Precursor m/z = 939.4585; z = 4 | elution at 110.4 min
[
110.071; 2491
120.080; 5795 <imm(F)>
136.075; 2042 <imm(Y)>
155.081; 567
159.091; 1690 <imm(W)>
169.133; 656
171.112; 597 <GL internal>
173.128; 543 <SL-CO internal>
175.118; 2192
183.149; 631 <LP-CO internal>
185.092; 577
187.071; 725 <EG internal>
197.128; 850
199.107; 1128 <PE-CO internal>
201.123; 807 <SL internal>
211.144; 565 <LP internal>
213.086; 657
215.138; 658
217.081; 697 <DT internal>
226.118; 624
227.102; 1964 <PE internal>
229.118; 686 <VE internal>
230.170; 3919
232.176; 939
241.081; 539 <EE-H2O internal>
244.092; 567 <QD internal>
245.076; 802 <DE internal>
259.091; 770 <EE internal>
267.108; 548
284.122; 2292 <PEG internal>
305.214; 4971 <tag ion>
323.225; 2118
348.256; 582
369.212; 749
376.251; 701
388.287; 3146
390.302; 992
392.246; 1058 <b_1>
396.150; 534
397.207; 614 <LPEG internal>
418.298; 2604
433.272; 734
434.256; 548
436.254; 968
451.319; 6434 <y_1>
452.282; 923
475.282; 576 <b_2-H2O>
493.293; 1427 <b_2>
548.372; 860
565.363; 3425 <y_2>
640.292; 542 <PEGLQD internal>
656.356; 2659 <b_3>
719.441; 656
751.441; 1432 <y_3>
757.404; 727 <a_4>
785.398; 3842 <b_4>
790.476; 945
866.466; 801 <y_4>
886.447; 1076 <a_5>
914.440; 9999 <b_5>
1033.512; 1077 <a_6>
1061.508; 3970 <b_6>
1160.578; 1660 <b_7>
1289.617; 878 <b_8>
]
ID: [TMTpro]-STYEEFVEGTGSLDEDTSLPEGLQDWNK[TMTpro] (fairly confident)
Mods: a TMTpro tag on the N-terminus and a TMTpro tag on K28; Elemental formula: C152[13C]14H250N34[15N]4O60; Mass error: +0.5 ppm; Explained intensity: 69%; Bonds covered: 12 of 27; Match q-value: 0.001; Source protein: Mitochondrial inner membrane m-AAA protease component AFG3L2 (Afg3l2, Q8JZQ2); Residues the ladder does not order: G9-Q24

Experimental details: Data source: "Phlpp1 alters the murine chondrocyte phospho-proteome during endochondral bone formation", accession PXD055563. The sample analysed here came from Mus musculus. Sample conditions: material: chondrocytes; extract: total protein (unenriched); fraction: 02. The digest was prepared with trypsin. Acquisition instrument: Orbitrap Fusion Lumos.